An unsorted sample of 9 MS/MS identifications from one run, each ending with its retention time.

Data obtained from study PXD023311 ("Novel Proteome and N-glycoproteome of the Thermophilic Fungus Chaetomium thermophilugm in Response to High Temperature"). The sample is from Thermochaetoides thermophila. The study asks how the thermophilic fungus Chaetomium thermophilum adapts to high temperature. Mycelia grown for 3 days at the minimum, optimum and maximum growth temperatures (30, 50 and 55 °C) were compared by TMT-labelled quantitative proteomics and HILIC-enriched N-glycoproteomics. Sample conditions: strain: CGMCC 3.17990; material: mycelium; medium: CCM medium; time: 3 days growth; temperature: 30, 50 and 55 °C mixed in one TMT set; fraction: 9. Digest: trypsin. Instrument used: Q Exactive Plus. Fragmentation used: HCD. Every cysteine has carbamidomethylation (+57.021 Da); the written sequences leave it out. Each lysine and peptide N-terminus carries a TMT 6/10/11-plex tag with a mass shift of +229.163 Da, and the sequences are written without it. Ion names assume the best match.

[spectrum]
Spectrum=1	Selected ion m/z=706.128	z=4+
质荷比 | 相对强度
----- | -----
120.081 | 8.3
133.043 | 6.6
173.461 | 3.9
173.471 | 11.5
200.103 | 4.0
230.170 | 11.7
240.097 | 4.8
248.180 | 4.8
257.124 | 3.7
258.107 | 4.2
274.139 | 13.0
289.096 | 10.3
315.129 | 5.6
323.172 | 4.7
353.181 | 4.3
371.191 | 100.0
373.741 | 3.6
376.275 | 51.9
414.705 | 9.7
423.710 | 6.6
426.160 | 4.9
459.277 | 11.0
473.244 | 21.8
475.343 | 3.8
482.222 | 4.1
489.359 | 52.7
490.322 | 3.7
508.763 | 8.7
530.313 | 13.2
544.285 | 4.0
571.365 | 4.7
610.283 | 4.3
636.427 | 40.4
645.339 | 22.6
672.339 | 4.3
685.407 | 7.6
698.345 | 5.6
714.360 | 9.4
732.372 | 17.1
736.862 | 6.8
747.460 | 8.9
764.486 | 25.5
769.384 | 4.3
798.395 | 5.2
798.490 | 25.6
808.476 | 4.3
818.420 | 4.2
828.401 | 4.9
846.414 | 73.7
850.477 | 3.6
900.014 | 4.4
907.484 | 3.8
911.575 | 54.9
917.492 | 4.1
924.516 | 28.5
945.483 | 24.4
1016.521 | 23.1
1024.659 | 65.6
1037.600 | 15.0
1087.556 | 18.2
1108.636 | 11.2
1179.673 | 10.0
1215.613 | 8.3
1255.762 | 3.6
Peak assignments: 120.081: immonium F; 133.043: immonium C(cam); 200.103: internal AQ; 230.170: tag ion; 240.097: internal QE-H2O; 257.124: internal QQ; 258.107: internal QE; 289.096: internal CQ; 315.129: internal QEG; 371.191: internal EGLA; 376.275: y1; 459.277: b3; 489.359: y2; 530.313: b4; 636.427: y3; 645.339: b5; 714.360: b6-H2O; 732.372: b6; 747.460: y4-NH3; 764.486: y4; 818.420: a7; 828.401: b7-H2O; 846.414: b7; 907.484: y5-NH3; 917.492: a8; 924.516: y5; 945.483: b8; 1016.521: b9; 1037.600: y6; 1087.556: b10; 1108.636: y7; 1179.673: y8; 1215.613: b11
Likeliest peptide: SAAADSNVAAQQEGLAALCQFLK
Confidence: confident, 99%
Eluted at 34.1 min

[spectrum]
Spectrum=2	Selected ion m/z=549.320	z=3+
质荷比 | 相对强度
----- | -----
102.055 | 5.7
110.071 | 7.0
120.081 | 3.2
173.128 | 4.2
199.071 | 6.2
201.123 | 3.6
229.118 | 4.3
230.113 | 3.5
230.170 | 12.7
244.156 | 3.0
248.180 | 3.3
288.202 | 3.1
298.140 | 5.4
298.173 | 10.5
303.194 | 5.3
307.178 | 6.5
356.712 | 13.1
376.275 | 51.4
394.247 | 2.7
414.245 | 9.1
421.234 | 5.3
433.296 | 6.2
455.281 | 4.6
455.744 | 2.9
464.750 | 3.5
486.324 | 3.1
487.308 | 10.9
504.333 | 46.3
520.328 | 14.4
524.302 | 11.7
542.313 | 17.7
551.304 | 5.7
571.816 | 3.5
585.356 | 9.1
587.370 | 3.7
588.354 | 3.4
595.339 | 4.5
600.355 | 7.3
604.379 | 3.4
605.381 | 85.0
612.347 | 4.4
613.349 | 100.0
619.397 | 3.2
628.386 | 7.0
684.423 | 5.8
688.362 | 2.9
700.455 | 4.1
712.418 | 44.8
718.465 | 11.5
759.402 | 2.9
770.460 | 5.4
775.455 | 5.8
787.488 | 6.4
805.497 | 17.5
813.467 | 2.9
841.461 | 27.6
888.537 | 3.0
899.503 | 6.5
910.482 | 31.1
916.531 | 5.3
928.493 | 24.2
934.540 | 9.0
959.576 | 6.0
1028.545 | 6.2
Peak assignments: 102.055: immonium E; 173.128: internal SL-CO; 201.123: internal SL; 229.118: internal VE; 230.113: internal TQ; 230.170: tag ion; 244.156: y2-NH3++; 303.194: y3++; 376.275: y1; 394.247: y5-H2O++; 455.281: b3; 486.324: y2-H2O; 487.308: y2-NH3; 504.333: y2; 524.302: b4-H2O; 542.313: b4; 585.356: a5; 587.370: y3-H2O; 588.354: y3-NH3; 595.339: b5-H2O; 605.381: y3; 613.349: b5; 684.423: a6; 700.455: y4-H2O; 712.418: b6; 718.465: y4; 787.488: y5-H2O; 805.497: y5; 813.467: a7; 841.461: b7; 910.482: b8-H2O; 916.531: y6-H2O; 928.493: b8; 934.540: y6
Likeliest peptide: GPASAVESLTQK
Confidence: confident, 99%
Eluted at 22.7 min

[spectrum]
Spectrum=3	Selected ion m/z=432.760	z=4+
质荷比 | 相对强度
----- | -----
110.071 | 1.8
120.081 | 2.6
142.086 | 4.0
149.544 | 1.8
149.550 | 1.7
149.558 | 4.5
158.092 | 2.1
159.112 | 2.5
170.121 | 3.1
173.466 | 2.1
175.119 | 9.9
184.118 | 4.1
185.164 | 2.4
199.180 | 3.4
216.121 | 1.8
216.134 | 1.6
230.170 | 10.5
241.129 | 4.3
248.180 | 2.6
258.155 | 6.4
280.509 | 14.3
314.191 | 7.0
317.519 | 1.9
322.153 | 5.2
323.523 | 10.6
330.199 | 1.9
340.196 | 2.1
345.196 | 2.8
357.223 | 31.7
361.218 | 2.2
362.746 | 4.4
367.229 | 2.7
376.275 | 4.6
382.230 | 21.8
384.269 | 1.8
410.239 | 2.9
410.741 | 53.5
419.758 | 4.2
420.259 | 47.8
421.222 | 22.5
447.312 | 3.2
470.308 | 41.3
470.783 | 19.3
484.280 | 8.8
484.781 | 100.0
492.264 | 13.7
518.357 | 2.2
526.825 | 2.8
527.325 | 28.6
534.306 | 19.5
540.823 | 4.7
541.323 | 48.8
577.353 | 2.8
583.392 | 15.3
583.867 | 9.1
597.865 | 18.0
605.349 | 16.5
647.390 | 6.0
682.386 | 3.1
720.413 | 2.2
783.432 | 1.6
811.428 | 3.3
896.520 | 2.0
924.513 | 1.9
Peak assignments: 110.071: immonium H; 158.092: y1-NH3; 175.119: y1; 184.118: b1++; 230.170: tag ion; 258.155: y2-CH4SO; 280.509: b3+++; 322.153: y2; 323.523: b4+++; 357.223: y3-CH4SO; 361.218: b5+++; 362.746: b2++; 367.229: b1; 420.259: b3++; 421.222: y3; 470.308: y4-CH4SO; 484.781: b4++; 534.306: y4; 541.323: b5++; 583.392: y5-CH4SO; 597.865: b6++; 647.390: y5
Likeliest peptide: HKDELLIVM(ox)R
Confidence: confident, 99%
Eluted at 15.0 min

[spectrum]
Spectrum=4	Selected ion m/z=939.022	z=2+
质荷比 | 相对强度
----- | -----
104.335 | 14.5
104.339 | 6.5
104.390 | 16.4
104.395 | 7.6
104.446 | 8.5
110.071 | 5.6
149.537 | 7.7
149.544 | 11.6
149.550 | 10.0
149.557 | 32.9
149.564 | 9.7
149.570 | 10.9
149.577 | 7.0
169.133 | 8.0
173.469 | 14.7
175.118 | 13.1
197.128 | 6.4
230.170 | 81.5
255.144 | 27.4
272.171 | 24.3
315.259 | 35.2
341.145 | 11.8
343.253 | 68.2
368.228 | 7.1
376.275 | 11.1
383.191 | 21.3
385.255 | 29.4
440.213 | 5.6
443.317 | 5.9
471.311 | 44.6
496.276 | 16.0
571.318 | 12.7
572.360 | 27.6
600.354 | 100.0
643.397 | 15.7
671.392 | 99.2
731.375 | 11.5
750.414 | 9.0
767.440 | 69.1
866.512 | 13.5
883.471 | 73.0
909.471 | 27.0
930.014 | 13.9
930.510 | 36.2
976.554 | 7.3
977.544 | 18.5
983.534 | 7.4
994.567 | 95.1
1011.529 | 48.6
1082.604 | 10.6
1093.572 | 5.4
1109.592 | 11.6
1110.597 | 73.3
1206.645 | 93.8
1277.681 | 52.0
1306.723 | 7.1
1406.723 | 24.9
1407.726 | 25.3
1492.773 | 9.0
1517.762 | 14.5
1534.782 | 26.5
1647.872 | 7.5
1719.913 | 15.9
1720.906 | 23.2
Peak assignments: 169.133: internal VP-CO; 175.118: y1; 197.128: internal VP; 230.170: tag ion; 255.144: y2-NH3; 272.171: y2; 315.259: a1; 341.145: internal PDQ; 343.253: b1; 368.228: y3-NH3; 383.191: internal PVGE; 385.255: y3; 440.213: internal PDQV; 443.317: a2; 471.311: b2; 496.276: internal PVGEL; 571.318: y5; 572.360: a3; 600.354: b3; 643.397: a4; 671.392: b4; 750.414: y7-NH3; 767.440: y7; 866.512: y8; 883.471: b6; 930.014: precursor-H2O++; 930.510: precursor-NH3++; 976.554: y9-H2O; 977.544: y9-NH3; 983.534: a7; 994.567: y9; 1011.529: b7; 1082.604: a8; 1093.572: b8-NH3; 1109.592: y10; 1110.597: b8; 1206.645: y11; 1277.681: y12; 1306.723: b10; 1406.723: y13; 1407.726: y13 isotope; 1492.773: b12; 1517.762: y14-NH3; 1534.782: y14
Likeliest peptide: LQEAPDQVPVGELPR
Confidence: confident, 99%
Eluted at 22.2 min

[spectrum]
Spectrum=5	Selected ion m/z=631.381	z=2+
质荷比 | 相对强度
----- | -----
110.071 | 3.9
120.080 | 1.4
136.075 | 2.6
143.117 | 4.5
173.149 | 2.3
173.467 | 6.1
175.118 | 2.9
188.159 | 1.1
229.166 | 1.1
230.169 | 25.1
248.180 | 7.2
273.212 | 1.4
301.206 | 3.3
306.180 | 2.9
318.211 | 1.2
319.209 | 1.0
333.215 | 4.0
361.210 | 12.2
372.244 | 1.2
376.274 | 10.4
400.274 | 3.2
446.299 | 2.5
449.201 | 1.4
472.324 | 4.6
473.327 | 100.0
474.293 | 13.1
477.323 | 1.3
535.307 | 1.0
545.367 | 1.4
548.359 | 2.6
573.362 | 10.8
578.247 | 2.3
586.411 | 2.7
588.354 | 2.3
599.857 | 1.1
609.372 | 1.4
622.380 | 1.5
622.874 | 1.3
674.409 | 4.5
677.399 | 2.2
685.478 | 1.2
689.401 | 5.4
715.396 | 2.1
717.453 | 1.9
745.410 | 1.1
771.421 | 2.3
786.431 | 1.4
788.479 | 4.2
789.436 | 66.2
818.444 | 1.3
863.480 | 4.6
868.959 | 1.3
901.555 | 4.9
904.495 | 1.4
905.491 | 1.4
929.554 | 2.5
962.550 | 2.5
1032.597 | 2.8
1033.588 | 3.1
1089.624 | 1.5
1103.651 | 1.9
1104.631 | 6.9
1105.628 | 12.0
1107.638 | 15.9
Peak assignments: 230.169: tag ion; 333.215: a1; 361.210: b1; 376.274: y1; 446.299: a2; 473.327: y2; 474.293: b2; 545.367: a3; 573.362: b3; 588.354: y3; 622.380: precursor-H2O++; 622.874: precursor-NH3++; 674.409: b4; 689.401: y4; 771.421: b5-H2O; 789.436: b5; 901.555: y6
Likeliest peptide: MLVTDPK
Confidence: confident, 99%
Eluted at 19.4 min

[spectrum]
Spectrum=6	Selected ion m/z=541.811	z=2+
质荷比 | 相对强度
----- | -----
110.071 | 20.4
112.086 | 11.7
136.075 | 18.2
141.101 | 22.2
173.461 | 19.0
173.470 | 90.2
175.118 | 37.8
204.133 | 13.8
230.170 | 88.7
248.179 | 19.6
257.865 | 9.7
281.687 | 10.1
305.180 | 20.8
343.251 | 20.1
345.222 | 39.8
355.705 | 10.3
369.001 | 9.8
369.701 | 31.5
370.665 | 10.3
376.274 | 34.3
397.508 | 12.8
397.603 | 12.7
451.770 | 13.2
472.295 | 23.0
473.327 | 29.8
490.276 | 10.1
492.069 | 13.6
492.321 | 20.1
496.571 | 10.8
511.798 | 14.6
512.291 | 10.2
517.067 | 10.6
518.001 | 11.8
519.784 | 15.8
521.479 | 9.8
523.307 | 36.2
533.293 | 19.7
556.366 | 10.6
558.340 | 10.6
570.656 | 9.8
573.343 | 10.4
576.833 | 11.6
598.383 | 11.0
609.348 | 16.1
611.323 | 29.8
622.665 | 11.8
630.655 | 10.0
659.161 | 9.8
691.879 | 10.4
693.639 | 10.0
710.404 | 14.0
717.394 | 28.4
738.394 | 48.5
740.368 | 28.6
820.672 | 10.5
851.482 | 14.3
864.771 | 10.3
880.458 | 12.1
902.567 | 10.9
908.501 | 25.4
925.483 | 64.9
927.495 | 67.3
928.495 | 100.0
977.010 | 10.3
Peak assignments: 110.071: immonium H; 112.086: immonium R-NH3; 175.118: y1; 230.170: tag ion; 343.251: b1; 345.222: y3; 369.701: b4++; 472.295: b2; 533.293: precursor-NH3++; 609.348: b3; 611.323: y5; 710.404: a4; 738.394: b4; 740.368: y6; 851.482: b5; 908.501: b6
Likeliest peptide: LEHELGR
Confidence: confident, 99%
Eluted at 11.8 min

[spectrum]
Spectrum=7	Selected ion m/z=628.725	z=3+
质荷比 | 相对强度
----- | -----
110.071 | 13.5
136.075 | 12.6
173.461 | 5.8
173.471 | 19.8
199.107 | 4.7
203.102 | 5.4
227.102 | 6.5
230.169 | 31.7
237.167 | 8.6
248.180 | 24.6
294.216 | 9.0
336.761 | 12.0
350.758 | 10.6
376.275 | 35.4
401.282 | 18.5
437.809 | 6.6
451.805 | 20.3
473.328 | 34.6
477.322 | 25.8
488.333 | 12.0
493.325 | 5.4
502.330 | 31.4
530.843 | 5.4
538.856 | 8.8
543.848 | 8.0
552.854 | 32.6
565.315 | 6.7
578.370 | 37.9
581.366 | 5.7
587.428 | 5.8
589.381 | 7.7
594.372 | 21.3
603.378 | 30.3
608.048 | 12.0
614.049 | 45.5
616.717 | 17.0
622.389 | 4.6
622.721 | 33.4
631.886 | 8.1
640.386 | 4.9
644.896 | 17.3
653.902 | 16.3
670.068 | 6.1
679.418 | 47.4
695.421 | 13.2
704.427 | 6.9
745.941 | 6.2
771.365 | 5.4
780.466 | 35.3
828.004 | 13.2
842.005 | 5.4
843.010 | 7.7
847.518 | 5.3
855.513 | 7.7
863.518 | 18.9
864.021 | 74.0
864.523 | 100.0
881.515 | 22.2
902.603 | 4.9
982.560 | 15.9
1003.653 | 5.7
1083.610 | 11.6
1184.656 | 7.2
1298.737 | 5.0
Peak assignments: 203.102: internal TT; 230.169: tag ion; 294.216: b1++; 350.758: b2++; 376.275: y1; 401.282: b3++; 451.805: b4++; 477.322: y2; 493.325: b5-H2O++; 502.330: b5++; 543.848: b6-H2O++; 552.854: b6++; 578.370: y3; 587.428: b1; 594.372: b7-H2O++; 603.378: b7++; 622.721: precursor-H2O+++; 644.896: b8-H2O++; 653.902: b8++; 679.418: y4; 695.421: b9-H2O++; 704.427: b9++; 745.941: b10-H2O++; 780.466: y5; 881.515: y6; 902.603: b4; 982.560: y7; 1003.653: b5; 1083.610: y8; 1184.656: y9
Likeliest peptide: KITTTTTTTTK
Confidence: confident, 99%
Eluted at 11.4 min

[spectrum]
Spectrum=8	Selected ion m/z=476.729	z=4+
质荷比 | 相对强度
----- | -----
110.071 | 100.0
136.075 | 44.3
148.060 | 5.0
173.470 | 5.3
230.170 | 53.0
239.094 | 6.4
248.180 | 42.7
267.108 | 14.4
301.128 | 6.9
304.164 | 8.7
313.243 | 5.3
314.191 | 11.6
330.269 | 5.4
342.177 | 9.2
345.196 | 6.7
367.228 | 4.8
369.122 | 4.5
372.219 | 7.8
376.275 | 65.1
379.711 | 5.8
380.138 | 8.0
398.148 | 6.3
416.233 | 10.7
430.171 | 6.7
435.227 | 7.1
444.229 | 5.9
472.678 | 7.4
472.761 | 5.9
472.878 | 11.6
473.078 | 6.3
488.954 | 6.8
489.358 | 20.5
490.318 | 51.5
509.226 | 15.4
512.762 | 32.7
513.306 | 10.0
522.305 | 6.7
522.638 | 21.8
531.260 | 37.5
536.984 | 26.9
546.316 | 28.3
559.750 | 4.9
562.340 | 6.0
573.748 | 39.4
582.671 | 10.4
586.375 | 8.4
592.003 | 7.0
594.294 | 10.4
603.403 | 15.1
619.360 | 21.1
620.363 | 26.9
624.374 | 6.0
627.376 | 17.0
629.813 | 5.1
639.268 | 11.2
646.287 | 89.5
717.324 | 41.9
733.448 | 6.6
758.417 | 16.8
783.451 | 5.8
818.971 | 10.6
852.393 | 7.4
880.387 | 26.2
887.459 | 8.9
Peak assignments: 110.071: immonium H; 136.075: immonium Y; 230.170: tag ion; 267.108: internal HE; 301.128: internal YH; 314.191: y3++; 342.177: y6+++; 345.196: b1; 376.275: y1; 379.711: y4++; 380.138: internal HEM-H2O; 398.148: internal HEM; 416.233: b2; 430.171: internal YHE; 435.227: y5-H2O++; 444.229: y5++; 490.318: y2; 509.226: b7++; 512.762: y6++; 531.260: b3; 573.748: b8++; 594.294: y7++; 627.376: y3; 629.813: y8++; 639.268: b9++; 646.287: b4; 717.324: b5; 758.417: y4; 852.393: a6; 880.387: b6; 887.459: y5
Likeliest peptide: DADDAYHEMHNK
Confidence: confident, 99%
Eluted at 11.4 min

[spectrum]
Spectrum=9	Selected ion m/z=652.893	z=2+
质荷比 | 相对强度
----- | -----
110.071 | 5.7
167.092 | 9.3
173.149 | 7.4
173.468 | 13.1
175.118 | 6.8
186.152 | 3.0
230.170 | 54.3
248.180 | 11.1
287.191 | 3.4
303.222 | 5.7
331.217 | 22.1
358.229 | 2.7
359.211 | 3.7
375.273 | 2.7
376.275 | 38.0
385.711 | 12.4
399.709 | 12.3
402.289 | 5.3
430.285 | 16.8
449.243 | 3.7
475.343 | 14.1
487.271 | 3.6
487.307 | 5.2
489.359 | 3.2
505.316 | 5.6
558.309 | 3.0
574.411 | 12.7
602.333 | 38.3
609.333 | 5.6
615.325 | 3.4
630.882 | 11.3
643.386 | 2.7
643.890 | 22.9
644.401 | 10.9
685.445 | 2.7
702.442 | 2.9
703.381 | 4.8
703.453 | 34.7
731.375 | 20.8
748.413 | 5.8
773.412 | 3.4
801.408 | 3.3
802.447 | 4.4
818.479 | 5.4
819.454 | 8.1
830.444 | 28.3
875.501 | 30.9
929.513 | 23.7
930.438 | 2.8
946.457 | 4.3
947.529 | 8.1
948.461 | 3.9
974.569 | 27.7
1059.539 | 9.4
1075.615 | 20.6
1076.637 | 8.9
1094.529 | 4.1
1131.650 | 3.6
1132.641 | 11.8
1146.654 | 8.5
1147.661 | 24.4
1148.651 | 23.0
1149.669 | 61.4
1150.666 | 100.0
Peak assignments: 230.170: tag ion; 303.222: a1; 331.217: b1; 376.275: y1; 402.289: a2; 430.285: b2; 475.343: y2; 487.307: b3; 574.411: y3; 602.333: b4; 643.890: precursor-H2O++; 685.445: y4-H2O; 703.381: a5; 703.453: y4; 731.375: b5; 802.447: a6; 818.479: y5; 830.444: b6; 875.501: y6; 929.513: b7; 974.569: y7
Likeliest peptide: TVGDEVVK
Confidence: confident, 99%
Eluted at 15.3 min